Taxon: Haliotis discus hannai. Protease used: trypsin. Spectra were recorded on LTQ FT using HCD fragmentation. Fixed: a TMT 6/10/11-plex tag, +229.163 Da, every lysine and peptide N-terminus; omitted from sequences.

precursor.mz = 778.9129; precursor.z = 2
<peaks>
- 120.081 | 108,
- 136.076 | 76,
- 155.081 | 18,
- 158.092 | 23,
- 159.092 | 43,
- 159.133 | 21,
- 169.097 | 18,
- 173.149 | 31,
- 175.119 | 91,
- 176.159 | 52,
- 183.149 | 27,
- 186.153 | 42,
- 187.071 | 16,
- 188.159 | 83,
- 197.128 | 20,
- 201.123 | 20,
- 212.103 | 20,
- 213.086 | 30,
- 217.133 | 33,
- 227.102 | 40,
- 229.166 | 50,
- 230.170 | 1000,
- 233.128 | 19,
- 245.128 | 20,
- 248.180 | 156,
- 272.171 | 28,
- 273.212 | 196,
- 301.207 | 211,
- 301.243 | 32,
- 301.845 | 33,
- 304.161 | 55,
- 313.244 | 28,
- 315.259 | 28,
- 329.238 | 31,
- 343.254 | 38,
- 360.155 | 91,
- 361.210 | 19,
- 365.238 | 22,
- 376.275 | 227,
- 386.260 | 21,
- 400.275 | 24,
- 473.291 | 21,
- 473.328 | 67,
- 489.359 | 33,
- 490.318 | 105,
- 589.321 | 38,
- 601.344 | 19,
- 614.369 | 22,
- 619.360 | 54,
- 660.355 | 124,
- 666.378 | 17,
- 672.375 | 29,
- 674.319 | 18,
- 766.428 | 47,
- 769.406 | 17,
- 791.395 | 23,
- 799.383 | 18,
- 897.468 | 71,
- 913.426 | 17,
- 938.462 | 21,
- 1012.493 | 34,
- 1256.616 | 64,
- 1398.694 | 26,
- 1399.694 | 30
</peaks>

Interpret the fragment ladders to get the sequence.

Precursor neutral mass is 1555.811 Da (m/z 778.9129, charge state 2+).

The y-ion series, read from the C-terminus, with a start of 19.018 (water plus a proton):
y1 376.275: +357.257 = K(+229.16)
y2 490.318: +114.043 = N
y3 619.360: +129.042 = E
y4 766.428: +147.068 = F
y5 897.468: +131.040 = M
y6 1012.493: +115.025 = D
y8 1256.616: +244.123 = maybe F + P, or L/I + M; order not shown
Remaining mass between the last y ion and MH+: 300.20 = A with the terminal +229.16

Series: b; read from: N-terminus; start: a proton (1.007):
b1 301.207: +300.200 = A with the terminal +229.16
b? 660.355: +359.148 = a stretch of undetermined residues
b? 791.395: +131.040 = M
b? 938.462: +147.067 = F
Whole peptide (MH+, less water) minus the last b ion: 600.35 = a stretch of undetermined residues

The steps fix A(244.123 Da)DMFENK, where a mass stands for residues that they leave open.

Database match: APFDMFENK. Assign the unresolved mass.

244.123 Da is PF, whose residues add up to 244.121.
Its calculated mass is 1555.811 Da, and the precursor gives 1555.811.

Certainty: 0.99
Peak assignments:
- 230.170: whole tag
- 376.275: y1
- 301.207: b1
- 273.212: a1
- 660.355: b4
- 120.081: Imm-F
- 490.318: y2
- 360.155: internal-PFD
- 897.468: y5
- 1256.616: y8
- 619.360: y3
- 766.428: y4
- 1012.493: y6
- 791.395: b5
- 473.291: y2-NH3
- 938.462: b6
- 601.344: y3-H2O